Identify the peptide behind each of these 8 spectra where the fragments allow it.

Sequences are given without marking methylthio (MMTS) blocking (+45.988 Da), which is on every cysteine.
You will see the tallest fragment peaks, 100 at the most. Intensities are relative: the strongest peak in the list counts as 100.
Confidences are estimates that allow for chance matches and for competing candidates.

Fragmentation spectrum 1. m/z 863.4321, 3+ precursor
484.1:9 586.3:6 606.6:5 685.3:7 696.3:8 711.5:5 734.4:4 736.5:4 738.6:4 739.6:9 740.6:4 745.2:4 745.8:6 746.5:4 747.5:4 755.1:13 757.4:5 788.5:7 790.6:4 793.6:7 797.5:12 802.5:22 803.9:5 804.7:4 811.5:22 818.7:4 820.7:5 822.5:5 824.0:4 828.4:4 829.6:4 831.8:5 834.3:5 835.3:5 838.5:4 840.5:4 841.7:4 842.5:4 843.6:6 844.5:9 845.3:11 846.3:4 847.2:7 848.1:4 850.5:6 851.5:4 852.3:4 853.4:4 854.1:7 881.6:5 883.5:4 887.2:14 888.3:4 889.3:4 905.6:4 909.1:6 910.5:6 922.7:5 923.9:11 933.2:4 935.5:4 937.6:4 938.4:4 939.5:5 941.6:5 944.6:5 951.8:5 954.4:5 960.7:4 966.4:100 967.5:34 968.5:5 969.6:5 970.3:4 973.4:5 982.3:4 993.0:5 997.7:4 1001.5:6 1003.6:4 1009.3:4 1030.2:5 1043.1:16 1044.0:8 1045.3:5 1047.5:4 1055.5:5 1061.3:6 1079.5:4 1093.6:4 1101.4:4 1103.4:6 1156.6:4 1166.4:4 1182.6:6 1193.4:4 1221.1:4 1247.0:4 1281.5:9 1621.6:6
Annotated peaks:
- y4, 586.3
- y5 +V, 685.3
- y8 +PAI, 966.4
- y8^2, 484.1
- y9 +L, 1079.5
- y11 +DS, 1281.5
- b7, 757.4
- b8 +S, 844.5
- b9 +E, 973.4
- b11 +YG, 1193.4
- b14^2 +IDS, 755.1
- b15 +L, 1621.6
- b15^2, 811.5
- b15-H2O^2, 802.5
- b17-NH3^2, 887.2
- y8 isotope, 967.5
Peptide: IDDDKVASEYGIDSLPAIVYFEK isolated at M+1
Probability correct: 0.99

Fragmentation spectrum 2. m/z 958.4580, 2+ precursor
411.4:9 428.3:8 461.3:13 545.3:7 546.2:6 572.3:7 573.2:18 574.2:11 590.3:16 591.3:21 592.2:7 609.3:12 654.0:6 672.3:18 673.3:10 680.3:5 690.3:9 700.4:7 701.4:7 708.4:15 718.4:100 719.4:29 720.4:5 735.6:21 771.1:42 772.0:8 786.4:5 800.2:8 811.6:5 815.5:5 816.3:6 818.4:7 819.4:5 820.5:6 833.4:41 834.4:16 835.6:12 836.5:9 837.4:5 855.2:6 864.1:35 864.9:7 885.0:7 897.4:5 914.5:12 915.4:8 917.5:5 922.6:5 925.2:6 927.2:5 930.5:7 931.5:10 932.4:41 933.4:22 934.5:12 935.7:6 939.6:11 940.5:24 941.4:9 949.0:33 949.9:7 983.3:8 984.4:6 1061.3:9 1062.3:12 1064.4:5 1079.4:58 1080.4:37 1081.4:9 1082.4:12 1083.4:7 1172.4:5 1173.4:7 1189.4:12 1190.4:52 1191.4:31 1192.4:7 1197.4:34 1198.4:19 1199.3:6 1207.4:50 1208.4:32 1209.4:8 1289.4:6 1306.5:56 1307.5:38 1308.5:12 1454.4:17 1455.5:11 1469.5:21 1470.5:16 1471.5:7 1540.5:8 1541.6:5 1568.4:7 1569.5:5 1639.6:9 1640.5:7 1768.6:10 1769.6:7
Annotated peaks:
- y4, 461.3
- y5 +E, 590.3
- y6 +K, 718.4
- y7 +D, 833.4
- y8 +V, 932.4
- y9 +F, 1079.4
- y10 +Q, 1207.4
- y11 +V, 1306.5
- y12 +Y, 1469.5
- y12^2, 735.6
- y13 +A, 1540.5
- y13^2, 771.1
- y15^2 +GE, 864.1
- y16^2 +T, 914.5
- b6, 609.3
- b7 +V, 708.4
- b9 +QF, 983.3
- b10 +V, 1082.4
- b11 +D, 1197.4
- b13 +KE, 1454.4
- b14 +N, 1568.4
- b15 +A, 1639.6
- b16 +E, 1768.6
- y5-NH3, 573.2
- y7-NH3, 816.3
- y9-H2O, 1061.3
- y9-NH3, 1062.3
- y10-H2O, 1189.4
- y11-NH3, 1289.4
- b6-H2O, 591.3
- b7-H2O, 690.3
- b8-H2O, 818.4
- b10-H2O, 1064.4
- a7, 680.3
- precursor-H2O^2, 949.0
- b6-H2O isotope, 592.2
- y6 isotope, 719.4
- y7 isotope, 834.4
- y8 isotope, 933.4
- b9 isotope, 984.4
- y9 isotope, 1080.4
- b10 isotope, 1083.4
- b11 isotope, 1198.4
- y10 isotope, 1208.4
- y11 isotope, 1307.5
- b13 isotope, 1455.5
- y12 isotope, 1470.5
- y13 isotope, 1541.6
- b14 isotope, 1569.5
- b15 isotope, 1640.5
- b16 isotope, 1769.6
Peptide: STGEAYVQFVDKENAEK isolated at M+1
Probability correct: 0.99

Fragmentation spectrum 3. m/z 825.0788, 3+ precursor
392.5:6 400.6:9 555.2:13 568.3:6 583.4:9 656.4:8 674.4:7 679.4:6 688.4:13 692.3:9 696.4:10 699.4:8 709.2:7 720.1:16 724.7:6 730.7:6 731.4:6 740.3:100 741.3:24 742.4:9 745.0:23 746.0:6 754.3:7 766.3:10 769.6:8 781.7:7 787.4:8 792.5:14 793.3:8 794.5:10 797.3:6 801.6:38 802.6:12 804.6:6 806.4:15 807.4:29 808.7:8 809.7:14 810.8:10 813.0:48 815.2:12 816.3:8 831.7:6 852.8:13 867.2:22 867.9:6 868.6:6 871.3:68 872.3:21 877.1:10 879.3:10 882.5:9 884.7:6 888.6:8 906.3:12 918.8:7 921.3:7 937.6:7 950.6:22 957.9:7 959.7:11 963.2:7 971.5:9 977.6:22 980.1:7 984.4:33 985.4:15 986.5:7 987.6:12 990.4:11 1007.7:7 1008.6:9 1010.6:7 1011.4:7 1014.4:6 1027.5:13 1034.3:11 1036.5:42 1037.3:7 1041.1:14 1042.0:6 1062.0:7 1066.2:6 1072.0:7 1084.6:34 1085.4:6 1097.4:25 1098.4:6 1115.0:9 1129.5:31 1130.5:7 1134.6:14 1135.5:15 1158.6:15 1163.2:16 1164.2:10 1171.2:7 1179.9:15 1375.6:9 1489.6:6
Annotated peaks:
- y5, 555.2
- y7 +GQ, 740.3
- y8 +M, 871.3
- y9 +L, 984.4
- y10 +L, 1097.4
- y13^2 +PMI, 720.1
- y16^2 +DAK, 877.1
- y19^2 +QDF, 1072.0
- y20^2 +D, 1129.5
- b8, 906.3
- b9 +K, 1034.3
- b12 +PMI, 1375.6
- b12^2, 688.4
- b13^2 +L, 745.0
- b14^2 +L, 801.6
- b15^2 +M, 867.2
- b17^2 +GQ, 959.7
- b18^2 +Y, 1041.1
- b19^2 +S, 1084.6
- b20^2 +T, 1135.5
- b14-H2O^2, 792.5
- a6, 692.3
- y17^2 or b17-H2O^2, 950.6
- y7 isotope, 741.3
- y8 isotope, 872.3
- y9 isotope, 985.4
- y10 isotope, 1098.4
Peptide: ITDQDFDAKPMILLMGQYSTGK isolated at M+1
Probability correct: 0.99

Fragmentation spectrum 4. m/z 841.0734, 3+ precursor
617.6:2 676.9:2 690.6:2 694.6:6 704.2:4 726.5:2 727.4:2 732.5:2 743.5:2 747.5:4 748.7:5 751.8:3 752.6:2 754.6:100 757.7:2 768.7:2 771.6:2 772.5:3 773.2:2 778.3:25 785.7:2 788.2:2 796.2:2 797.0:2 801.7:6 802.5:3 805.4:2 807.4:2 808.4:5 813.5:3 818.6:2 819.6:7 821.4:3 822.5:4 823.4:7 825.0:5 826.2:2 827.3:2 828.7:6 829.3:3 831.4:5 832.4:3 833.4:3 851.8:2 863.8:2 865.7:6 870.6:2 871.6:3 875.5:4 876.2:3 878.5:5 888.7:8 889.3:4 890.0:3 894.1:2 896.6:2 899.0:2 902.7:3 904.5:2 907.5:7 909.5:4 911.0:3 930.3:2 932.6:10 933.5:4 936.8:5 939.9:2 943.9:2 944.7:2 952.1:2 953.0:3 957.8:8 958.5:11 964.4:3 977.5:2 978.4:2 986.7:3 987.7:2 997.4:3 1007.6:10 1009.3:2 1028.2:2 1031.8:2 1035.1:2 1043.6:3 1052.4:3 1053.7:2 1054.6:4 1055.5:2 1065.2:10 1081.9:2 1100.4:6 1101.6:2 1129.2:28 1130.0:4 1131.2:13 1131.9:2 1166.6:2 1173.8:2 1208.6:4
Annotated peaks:
- y7, 833.4
- y17^2, 958.5
- y18^2 +V, 1007.6
- y19^2 +D, 1065.2
- y21^2 +GA, 1129.2
Peptide: NCGADVTLVVDPAKEEESSIIER isolated at M+1
Probability correct: 0.80
Not ruled out: N[Deamidated]CGADVTLVVDPAKEEESSIIER, 0.15
The 1 Da shift has two readings: isotope or deamidation.

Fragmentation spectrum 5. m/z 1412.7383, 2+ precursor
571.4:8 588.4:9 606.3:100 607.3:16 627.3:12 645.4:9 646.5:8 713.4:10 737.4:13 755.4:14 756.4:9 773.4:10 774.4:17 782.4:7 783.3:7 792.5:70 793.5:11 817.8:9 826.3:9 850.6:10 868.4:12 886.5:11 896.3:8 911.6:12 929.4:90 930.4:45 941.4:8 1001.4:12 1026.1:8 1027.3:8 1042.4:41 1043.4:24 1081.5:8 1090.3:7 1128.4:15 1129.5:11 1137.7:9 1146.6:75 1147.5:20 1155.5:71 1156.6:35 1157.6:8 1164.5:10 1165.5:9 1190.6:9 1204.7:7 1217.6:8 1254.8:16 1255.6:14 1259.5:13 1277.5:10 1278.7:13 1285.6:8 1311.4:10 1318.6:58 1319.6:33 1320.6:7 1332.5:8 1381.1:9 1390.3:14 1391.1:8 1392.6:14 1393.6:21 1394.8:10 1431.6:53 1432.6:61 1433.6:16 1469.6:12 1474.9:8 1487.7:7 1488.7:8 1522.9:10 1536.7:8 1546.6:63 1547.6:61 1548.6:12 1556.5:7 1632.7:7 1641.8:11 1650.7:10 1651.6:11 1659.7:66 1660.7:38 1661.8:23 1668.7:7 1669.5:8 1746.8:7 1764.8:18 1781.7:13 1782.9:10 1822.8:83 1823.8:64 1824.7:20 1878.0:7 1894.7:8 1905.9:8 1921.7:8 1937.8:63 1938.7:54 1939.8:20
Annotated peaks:
- y5, 606.3
- y6 +W, 792.5
- y7 +H, 929.4
- y8 +I, 1042.4
- y9 +L, 1155.5
- y10 +Y, 1318.6
- y11 +L, 1431.6
- y12 +D, 1546.6
- y13 +L, 1659.7
- y14 +Y, 1822.8
- y15 +D, 1937.8
- y16^2 +L, 1026.1
- y17^2 +Q, 1090.3
- y20^2 +TDL, 1254.8
- b6, 645.4
- b7 +Q, 773.4
- b8 +L, 886.5
- b9 +D, 1001.4
- b10 +Y, 1164.5
- b11 +L, 1277.5
- b12 +D, 1392.6
- b14 +LY, 1668.7
- b15 +L, 1781.7
- b16 +I, 1894.7
- y13-H2O, 1641.8
- b6-H2O, 627.3
- b7-H2O, 755.4
- b8-H2O, 868.4
- b11-H2O, 1259.5
- b13-H2O, 1487.7
- b13-NH3, 1488.7
- b14-H2O, 1650.7
- b14-NH3, 1651.6
- b15-NH3, 1764.8
- b16-NH3, 1878.0
- y18^2 or b10-H2O, 1146.6
- y5 isotope, 607.3
- y6 isotope, 793.5
- y7 isotope, 930.4
- y8 isotope, 1043.4
- y9 isotope, 1156.6
- b10 isotope, 1165.5
- y10 isotope, 1319.6
- y12 isotope, 1547.6
- y13 isotope, 1660.7
- b14 isotope, 1669.5
- y14 isotope, 1823.8
- y15 isotope, 1938.7
Peptide: TTLTDLQLDYLDLYLIHWPQAYK isolated at M+1
Probability correct: 0.99

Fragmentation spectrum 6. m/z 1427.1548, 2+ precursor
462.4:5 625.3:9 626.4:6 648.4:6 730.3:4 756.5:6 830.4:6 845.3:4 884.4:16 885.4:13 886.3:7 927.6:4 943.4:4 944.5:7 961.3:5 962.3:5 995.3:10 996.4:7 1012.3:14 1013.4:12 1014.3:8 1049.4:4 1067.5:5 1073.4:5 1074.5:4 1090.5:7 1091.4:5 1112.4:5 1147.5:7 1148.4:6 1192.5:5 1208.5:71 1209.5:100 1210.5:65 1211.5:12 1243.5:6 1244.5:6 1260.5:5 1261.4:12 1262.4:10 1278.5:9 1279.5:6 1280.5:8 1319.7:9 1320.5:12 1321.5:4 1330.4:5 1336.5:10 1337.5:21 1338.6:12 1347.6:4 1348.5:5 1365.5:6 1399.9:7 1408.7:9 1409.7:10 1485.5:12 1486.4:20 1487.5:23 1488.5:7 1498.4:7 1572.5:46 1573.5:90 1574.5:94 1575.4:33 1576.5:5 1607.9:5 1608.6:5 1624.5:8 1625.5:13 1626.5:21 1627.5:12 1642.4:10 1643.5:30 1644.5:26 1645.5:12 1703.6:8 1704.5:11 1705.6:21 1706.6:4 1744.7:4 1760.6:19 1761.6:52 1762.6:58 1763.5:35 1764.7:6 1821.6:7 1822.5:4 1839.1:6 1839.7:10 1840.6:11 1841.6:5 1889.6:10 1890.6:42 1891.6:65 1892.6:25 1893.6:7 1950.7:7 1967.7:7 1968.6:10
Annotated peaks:
- y5, 625.3
- y8 +GAM, 884.4
- y10 +VQ[Deamidated], 1112.4
- y11 +P, 1209.5
- y12 +Q, 1337.5
- y13 +C, 1486.4
- y14 +S, 1573.5
- y15 +M, 1704.5
- y16 +G, 1761.6
- y17 +E, 1890.6
- b9, 961.3
- b10 +E, 1090.5
- b11 +G, 1147.5
- b12 +M, 1278.5
- b13 +S, 1365.5
- b15 +CQ, 1642.4
- b18 +PVQ[Deamidated], 1967.7
- y9-H2O, 995.3
- y11-NH3, 1192.5
- b8-H2O, 830.4
- b9-H2O, 943.4
- b9-NH3, 944.5
- b10-NH3, 1073.4
- b12-H2O, 1260.5
- b12-NH3, 1261.4
- b13-H2O, 1347.6
- b13-NH3, 1348.5
- b15-H2O, 1624.5
- b15-NH3, 1625.5
- b17-NH3, 1821.6
- b18-NH3, 1950.7
- y12-NH3 or y24^2, 1320.5
- b10-NH3 isotope, 1074.5
- b10 isotope, 1091.4
- y11 isotope, 1210.5
- b12-NH3 isotope, 1262.4
- b12 isotope, 1279.5
- y12 isotope, 1338.6
- y14 isotope, 1574.5
- y16 isotope, 1762.6
- b17-NH3 isotope, 1822.5
- b18 isotope, 1968.6
Peptide: LVADTFNSIEGMSCQPVQ[Deamidated]GAMYAFPK isolated at M+2
Probability correct: 0.50
Not ruled out: LVADTFNSIEGMSCQ[Deamidated]PVQGAMYAFPK isolated at M+2, 0.40

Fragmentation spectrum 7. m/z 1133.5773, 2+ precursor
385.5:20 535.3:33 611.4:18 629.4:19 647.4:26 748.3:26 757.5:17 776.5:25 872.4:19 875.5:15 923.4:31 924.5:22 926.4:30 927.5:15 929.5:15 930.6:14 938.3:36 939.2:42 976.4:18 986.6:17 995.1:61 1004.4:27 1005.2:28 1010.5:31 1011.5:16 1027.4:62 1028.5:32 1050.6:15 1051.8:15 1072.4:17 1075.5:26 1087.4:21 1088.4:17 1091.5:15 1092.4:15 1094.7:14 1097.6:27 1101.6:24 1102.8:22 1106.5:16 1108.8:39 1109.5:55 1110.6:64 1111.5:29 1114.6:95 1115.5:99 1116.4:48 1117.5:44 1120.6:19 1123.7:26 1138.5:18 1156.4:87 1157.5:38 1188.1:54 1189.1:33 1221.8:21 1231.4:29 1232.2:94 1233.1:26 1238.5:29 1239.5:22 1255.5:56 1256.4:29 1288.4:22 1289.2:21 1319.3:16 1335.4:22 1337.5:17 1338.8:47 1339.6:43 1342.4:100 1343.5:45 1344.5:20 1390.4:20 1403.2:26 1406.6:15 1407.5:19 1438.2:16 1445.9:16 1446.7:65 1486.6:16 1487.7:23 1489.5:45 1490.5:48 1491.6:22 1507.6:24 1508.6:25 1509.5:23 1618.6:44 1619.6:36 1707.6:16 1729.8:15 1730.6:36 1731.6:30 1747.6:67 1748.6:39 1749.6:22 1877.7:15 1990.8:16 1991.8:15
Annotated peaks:
- y4, 535.3
- y7 +FED, 926.4
- y8 +T, 1027.4
- y9 +E, 1156.4
- y10 +V, 1255.5
- y11 +S, 1342.4
- y12 +F, 1489.5
- y13 +E, 1618.6
- y14 +E, 1747.6
- y15^2 +K, 938.3
- y16^2 +L, 995.1
- b7, 923.4
- b8 +S, 1010.5
- b9 +V, 1109.5
- b10 +E, 1238.5
- b11 +T, 1339.6
- b12 +F, 1486.6
- b14 +ED, 1730.6
- b15 +F, 1877.7
- b16 +L, 1990.8
- b9-H2O, 1091.5
- b9-NH3, 1092.4
- a6, 748.3
- b7 isotope, 924.5
- y7 isotope, 927.5
- b8 isotope, 1011.5
- y8 isotope, 1028.5
- y9 isotope, 1157.5
- b10 isotope, 1239.5
- y10 isotope, 1256.4
- y11 isotope, 1343.5
- y12 isotope, 1490.5
- y13 isotope, 1619.6
- b14 isotope, 1731.6
- y14 isotope, 1748.6
- b16 isotope, 1991.8
Peptide: YILKEEFSVETFEDFLQK isolated at M+1
Probability correct: 0.99

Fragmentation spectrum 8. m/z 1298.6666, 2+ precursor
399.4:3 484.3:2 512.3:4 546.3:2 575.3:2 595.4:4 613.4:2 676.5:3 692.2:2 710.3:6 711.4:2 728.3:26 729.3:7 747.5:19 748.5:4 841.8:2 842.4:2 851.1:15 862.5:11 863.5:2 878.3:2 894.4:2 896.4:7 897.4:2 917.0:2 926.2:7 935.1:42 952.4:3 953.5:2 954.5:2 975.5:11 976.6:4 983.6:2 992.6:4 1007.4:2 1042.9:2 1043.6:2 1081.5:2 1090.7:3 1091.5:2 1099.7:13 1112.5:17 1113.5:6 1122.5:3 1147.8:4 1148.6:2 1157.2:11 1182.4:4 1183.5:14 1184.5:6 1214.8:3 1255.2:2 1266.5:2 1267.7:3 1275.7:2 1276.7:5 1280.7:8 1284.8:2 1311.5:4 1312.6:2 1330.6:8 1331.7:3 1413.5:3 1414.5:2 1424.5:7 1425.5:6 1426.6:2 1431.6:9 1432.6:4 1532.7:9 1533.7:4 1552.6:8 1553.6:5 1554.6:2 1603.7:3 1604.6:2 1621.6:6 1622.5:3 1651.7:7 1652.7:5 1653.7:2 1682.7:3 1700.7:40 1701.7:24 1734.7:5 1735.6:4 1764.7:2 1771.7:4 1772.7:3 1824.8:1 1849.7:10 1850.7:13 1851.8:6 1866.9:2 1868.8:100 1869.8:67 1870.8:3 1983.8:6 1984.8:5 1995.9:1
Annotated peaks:
- y4, 546.3
- y7 +KYD, 952.4
- y8 +E, 1081.5
- y9 +T, 1182.4
- y10 +E, 1311.5
- y11 +L, 1424.5
- y12 +K, 1552.6
- y13 +V, 1651.7
- b9, 1043.6
- b11 +KL, 1284.8
- b12 +E, 1413.5
- b15 +TEK, 1771.7
- b8-H2O, 926.2
- b11-NH3, 1267.7
- y7 isotope, 953.5
- y10 isotope, 1312.6
- b12 isotope, 1414.5
- y11 isotope, 1425.5
- y12 isotope, 1553.6
- y13 isotope, 1652.7
- b15 isotope, 1772.7
Peptide: ATELWETIVKLETEKYDLEER isolated at M+1
Probability correct: 0.90

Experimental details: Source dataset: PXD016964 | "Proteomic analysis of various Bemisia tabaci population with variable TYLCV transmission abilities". The sample analysed here came from Bemisia tabaci. Sample details: material: whole adult insects; medium: cotton seedlings. Proteolytic enzyme: trypsin. Spectra were acquired on LTQ Orbitrap Velos. Fragment masses are of low resolution, good to about 0.5 m/z.